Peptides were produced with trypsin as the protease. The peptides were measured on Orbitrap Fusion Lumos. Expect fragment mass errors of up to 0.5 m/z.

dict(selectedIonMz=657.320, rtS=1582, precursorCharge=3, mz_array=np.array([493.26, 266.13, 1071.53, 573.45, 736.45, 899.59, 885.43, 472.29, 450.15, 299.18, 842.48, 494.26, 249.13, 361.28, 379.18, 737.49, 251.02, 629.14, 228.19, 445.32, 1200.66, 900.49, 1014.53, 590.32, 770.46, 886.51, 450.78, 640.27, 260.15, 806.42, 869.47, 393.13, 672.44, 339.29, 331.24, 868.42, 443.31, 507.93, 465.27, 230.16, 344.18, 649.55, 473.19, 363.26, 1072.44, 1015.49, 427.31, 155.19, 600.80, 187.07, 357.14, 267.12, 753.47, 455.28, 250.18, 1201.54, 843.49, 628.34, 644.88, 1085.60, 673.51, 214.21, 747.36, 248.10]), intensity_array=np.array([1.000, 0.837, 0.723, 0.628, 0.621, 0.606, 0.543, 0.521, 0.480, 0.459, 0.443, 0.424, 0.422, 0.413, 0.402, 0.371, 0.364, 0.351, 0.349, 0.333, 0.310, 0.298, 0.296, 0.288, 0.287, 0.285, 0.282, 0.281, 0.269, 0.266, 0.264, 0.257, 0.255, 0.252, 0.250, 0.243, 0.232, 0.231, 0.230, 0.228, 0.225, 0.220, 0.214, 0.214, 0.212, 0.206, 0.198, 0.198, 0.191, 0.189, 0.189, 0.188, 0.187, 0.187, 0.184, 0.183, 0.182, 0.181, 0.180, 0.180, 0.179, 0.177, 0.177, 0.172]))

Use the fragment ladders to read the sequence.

The neutral mass is 1968.938 Da for the 3+ precursor at m/z 657.320.

Reading the y ions from the C-terminus, with water plus a proton (19.018) as the start:
y2 260.15: +241.13 = a gap (could be K/Q + L/I, in either order)
y3 331.24: +71.09 = A
y4 445.32: +114.08 = N
y5 573.45: +128.13 = K/Q
y6 736.45: +163.00 = Y
y7 899.59: +163.14 = Y
y8 1014.53: +114.94 = D
y9 1085.60: +71.07 = A
y10 1200.66: +115.06 = D
From the last y ion to the intact peptide (MH+): 769.29 = residues left unassigned

For the b series, read from the N-terminus and start from a proton (1.007):
b2 266.13: +265.12 = a gap (could be H + K/Q, in either order)
b3 379.18: +113.05 = L/I
b4 493.26: +114.08 = N
b6 770.46: +277.20 = a gap (could be N + Y, in either order)
b7 885.43: +114.97 = D
b? 1071.53: +186.10 = a gap (could be W, or A + D, or E + G, or S + V, in either order)

Sequence with mass gaps: <gap 265.12>LN<gap 277.20>DADYY(K/Q)NA<gap 241.13>. L = Leu or Ile.

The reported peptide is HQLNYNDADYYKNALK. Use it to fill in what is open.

265.12 Da is HQ, whose residues add up to 265.117.
277.20 Da is YN, whose residues add up to 277.106.
241.13 Da is LK, whose residues add up to 241.179.
Calculated mass 1968.933 Da; observed 1968.938 Da.

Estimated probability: 0.99
Fragment assignments:
| m/z | ion |
|---|---|
| 248.10 | b2-H2O |
| 249.13 | b2-NH3 |
| 260.15 | y2 |
| 266.13 | b2 |
| 331.24 | y3 |
| 361.28 | b3-H2O |
| 379.18 | b3 |
| 427.31 | y4-H2O |
| 443.31 | b7^2 |
| 445.32 | y4 |
| 465.27 | a4 |
| 493.26 | b4 |
| 494.26 | b4 iso1 |
| 507.93 | y8^2 |
| 573.45 | y5 |
| 600.80 | y10^2 |
| 628.34 | a5 |
| 736.45 | y6 |
| 737.49 | y6 iso1 |
| 753.47 | b6-NH3 |
| 770.46 | b6 |
| 868.42 | b7-NH3 |
| 885.43 | b7 |
| 886.51 | b7 iso1 |
| 899.59 | y7 |
| 900.49 | y7 iso1 |
| 1014.53 | y8 |
| 1015.49 | y8 iso1 |
| 1071.53 | b9 |
| 1072.44 | b9 iso1 |
| 1085.60 | y9 |
| 1200.66 | y10 |
| 1201.54 | y10 iso1 |